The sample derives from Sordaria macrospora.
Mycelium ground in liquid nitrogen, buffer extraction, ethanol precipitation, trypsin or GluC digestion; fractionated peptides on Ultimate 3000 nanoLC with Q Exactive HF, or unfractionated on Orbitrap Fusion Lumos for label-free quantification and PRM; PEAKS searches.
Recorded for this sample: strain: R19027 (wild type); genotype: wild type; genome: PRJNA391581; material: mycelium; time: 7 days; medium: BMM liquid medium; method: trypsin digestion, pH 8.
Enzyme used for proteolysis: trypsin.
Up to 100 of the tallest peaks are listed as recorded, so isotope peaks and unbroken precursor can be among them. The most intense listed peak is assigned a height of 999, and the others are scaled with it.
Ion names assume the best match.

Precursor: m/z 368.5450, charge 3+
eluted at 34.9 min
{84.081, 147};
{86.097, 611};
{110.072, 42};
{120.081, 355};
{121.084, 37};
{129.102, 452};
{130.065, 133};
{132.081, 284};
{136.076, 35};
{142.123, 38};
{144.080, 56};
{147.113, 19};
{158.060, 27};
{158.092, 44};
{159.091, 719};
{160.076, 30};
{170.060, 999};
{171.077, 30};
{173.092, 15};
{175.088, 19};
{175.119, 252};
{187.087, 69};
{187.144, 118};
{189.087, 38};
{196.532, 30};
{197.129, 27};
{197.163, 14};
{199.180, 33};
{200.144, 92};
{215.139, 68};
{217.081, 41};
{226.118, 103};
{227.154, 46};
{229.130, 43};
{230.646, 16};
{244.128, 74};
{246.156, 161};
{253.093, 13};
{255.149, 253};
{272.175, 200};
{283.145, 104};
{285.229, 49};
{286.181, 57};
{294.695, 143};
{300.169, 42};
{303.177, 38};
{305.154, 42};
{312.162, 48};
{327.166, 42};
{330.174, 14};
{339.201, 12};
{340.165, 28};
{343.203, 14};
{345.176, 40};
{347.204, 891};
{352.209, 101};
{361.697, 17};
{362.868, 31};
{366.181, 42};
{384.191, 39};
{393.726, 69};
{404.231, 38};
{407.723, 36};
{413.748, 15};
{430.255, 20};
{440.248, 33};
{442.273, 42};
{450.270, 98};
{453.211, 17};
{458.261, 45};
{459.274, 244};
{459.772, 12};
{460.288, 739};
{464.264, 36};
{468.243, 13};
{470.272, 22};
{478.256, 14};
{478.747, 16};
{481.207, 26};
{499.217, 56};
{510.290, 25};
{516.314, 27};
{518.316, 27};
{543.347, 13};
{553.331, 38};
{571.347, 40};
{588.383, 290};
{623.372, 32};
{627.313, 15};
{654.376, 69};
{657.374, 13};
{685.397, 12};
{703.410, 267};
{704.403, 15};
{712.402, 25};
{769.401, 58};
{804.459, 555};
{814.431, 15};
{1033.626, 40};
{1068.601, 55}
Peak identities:
immonium K-NH3 84.081
immonium L/I 86.097
y1-NH3 158.092
immonium W 159.091
int. TA 173.092
y1 175.119
int. LT-CO 187.144
int. TD-CO 189.087
int. LT-H2O 197.129
int. LT 215.139
int. TD 217.081
y2-NH3 229.130
y4(2+) 230.646
int. DK 244.128
y2 246.156
a2 272.175
y5-NH3(2+) 286.181
y5(2+) 294.695
b2 300.169
int. TDK-H2O 327.166
y3-NH3 330.174
y6-H2O(2+) 343.203
int. TDK 345.176
y3 347.204
y6(2+) 352.209
prec-NH3(3+) 362.868
y7-H2O(2+) 393.726
y4-H2O 442.273
y8-H2O(2+) 450.270
int. LTDK 458.261
y8(2+) 459.274
y8(2+) iso1 459.772
y4 460.288
y5 588.383
b5-NH3 627.313
y6-H2O 685.397
y6 703.410
y7 804.459
Match: WLTDKLTAR
Assignment confidence: confident
PTMs: none | Theoretical neutral mass: 1102.6135 Da | Share of listed intensity explained: 59% | Backbone bonds with an ion: 8 of 8 | Source protein: ATP-dependent RNA helicase eIF4A (SMACR_00367, A0A8S8ZRD4) | Protein positions: 278-286 | Organism: Sordaria macrospora | Peptide ends: one end was not made by the enzyme